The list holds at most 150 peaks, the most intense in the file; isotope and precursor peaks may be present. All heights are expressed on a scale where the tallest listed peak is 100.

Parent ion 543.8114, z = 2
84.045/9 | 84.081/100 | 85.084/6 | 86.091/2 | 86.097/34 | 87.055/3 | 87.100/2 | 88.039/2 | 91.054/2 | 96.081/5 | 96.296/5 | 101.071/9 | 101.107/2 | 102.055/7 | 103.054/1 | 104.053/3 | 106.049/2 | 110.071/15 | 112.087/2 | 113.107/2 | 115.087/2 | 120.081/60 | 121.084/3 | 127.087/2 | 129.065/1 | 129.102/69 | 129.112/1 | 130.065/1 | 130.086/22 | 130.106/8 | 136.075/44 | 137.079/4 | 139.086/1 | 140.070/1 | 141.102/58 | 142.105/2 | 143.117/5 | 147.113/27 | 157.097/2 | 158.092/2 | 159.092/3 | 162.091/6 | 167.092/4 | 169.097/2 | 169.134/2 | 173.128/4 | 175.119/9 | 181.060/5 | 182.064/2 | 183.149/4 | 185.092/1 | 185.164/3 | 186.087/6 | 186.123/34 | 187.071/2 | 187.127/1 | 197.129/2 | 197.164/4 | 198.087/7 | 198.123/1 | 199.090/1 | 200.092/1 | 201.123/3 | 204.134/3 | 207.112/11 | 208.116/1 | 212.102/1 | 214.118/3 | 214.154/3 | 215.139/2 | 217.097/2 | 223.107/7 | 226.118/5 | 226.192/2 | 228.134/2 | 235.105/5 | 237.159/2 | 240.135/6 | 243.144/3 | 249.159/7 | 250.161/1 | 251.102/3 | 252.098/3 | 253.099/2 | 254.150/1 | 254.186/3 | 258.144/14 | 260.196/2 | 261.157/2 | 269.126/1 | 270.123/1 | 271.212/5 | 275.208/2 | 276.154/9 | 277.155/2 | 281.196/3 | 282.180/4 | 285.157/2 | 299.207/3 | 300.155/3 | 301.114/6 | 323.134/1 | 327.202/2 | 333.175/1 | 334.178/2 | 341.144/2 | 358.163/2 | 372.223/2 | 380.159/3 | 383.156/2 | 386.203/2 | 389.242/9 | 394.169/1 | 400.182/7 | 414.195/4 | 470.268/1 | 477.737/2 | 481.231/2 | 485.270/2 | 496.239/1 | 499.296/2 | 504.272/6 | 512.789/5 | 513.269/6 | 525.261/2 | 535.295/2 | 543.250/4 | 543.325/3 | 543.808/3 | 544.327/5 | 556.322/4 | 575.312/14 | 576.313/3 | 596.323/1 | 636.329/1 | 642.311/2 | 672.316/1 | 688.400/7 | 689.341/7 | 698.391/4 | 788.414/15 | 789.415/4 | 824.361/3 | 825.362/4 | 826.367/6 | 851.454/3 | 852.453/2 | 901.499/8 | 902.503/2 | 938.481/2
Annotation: y1 +K 147.11 | y2 +E 276.15 | y3 +I 389.24 | y4 +D 504.27 | y5 +A 575.31 | y6 +N 689.34 | y7 +V 788.41 | y8 +L 901.50 | b1 +(+57.02)-K 186.12 | b2 +L 299.21 | b6 698.39 | y1-H2O 129.10 | y1-NH3 130.09 | y2-H2O 258.14 | y6-NH3 672.32 | y7-NH3^2 386.20 | b2-H2O 281.20 | b2-NH3 282.18 | a2 271.21 | precursor-NH3^2 535.30 | precursor^2 543.81 | int(VNA) 285.16 | int(ADI) 300.16 | int(NAD) 301.11 | int(LVN) 327.20 | int(DIE) 358.16 | int(VNAD) 400.18 | int(NADI) 414.20 | immonium E-H2O 84.05 | immonium K-NH3 84.08 | immonium L/I 86.10 | immonium N 87.06 | immonium D 88.04 | immonium K 101.11 | immonium E 102.06 | immonium K-NH3 M+1 85.08 | immonium L/I M+1 87.10 | b1 M+1 187.13 | y2 M+1 277.16 | y5 M+1 576.31 | y7 M+1 789.42 | y8 M+1 902.50
Best candidate: (+57.02)-KLVNADIEK
Confidence in the match: 75%
Other possibilities: K(+57.02)LVNADIEK (prob. 15%)
These differ only in where the modification sits.
From protein: Protein YcgL (ycgL, P0AB45)

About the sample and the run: Sample from Escherichia coli. Proteins were proteolysed with trypsin. Mass spectrometer Q Exactive, fragmentation HCD.